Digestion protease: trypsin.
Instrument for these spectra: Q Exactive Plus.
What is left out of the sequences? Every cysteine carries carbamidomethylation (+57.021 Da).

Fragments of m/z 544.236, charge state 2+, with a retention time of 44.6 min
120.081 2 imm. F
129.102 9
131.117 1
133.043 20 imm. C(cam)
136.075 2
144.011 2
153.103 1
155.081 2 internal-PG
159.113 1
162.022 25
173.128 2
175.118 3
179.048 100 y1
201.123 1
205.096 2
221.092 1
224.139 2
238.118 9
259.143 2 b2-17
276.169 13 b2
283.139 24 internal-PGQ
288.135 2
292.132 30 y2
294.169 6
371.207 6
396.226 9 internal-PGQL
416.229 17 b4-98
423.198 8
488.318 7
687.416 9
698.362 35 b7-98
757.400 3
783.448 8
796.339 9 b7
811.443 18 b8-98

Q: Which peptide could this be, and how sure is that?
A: {"KFS[Phospho]APGQLC": 0.99}

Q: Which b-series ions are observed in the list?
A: b2 and b7.

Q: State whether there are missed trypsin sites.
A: 1, C-terminal to K1.

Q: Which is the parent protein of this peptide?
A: Serine/threonine-protein kinase WNK1 (WNK1, Q9H4A3), residues 2284 to 2292.

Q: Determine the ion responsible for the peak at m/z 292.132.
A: It is y2 at m/z 292.132: the last 2 residues (LC), charge 1+.